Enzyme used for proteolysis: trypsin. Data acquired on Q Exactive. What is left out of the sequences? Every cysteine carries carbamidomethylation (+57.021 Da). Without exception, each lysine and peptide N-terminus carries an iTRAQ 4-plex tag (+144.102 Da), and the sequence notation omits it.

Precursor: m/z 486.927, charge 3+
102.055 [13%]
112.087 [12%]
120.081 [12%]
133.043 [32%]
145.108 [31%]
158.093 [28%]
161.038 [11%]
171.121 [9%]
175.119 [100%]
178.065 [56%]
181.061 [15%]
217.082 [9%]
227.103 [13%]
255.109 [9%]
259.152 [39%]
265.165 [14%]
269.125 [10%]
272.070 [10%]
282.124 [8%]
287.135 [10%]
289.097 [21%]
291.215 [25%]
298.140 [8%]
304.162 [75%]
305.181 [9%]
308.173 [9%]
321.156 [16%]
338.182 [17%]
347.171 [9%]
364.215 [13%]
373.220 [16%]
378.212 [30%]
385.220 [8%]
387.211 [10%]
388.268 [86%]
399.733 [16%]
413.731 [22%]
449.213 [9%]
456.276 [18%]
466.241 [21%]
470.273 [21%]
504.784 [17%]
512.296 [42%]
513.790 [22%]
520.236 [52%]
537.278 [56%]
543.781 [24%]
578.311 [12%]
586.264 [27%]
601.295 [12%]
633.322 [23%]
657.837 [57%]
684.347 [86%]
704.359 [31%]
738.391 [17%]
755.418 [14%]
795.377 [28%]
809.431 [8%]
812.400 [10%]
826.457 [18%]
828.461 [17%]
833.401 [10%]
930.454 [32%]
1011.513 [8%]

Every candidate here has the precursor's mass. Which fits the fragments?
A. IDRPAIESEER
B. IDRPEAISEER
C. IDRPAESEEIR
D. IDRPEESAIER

The answer is B. How many b and y ions match? 12 for A, 18 for B, 10 for C and 12 for D.

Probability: 0.99
Explained peaks: 175.119 = y1, 304.162 = y2, 520.236 = y4, 512.296 = b3-NH3, 930.454 = y8, 145.108 = cleaved tag, 704.359 = y6, 378.212 = b5++, 158.093 = y1-NH3, 543.781 = y9++, 633.322 = y5, 513.790 = b8++, 413.731 = b6++, 470.273 = b7++, 826.457 = b6, 504.784 = b8-H2O++, 738.391 = b5-NH3, 373.220 = b2, 755.418 = b5, 265.165 = b3++, 102.055 = E immonium, 227.103 = int(PE), 601.295 = y10++, 578.311 = b9++, 112.087 = R-NH3 immonium, 833.401 = y7, 287.135 = y2-NH3, 217.082 = int(SE), 305.181 = b4-NH3++, 298.140 = int(PEA), 809.431 = b6-NH3